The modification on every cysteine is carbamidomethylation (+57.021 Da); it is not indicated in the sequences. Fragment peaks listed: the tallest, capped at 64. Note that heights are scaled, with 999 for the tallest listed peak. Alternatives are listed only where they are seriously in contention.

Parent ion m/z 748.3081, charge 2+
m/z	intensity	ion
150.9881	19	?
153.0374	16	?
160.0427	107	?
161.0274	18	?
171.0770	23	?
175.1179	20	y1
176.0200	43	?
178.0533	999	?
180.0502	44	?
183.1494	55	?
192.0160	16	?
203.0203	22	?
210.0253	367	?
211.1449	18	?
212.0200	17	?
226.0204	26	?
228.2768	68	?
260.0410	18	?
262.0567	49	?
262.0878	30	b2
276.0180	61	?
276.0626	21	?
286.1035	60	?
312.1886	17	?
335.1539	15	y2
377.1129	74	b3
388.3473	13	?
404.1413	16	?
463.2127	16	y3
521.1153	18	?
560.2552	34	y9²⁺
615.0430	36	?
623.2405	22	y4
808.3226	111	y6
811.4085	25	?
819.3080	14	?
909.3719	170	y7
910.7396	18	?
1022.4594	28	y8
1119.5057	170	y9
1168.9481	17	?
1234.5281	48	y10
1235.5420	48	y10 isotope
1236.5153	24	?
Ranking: {"TCDPITGQCQCR": 0.99}
Modified residues: only the fixed ones | Calculated monoisotopic mass: 1494.6014 Da | Matched intensity: 26% | Bond coverage: 9 of 11 | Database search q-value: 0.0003 | Measured neutral mass: 1494.602 Da

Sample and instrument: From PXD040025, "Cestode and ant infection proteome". The sample under study is from Temnothorax nylanderi. enzyme=trypsin. Instrument used: Q Exactive HF. Fragmentation used: HCD.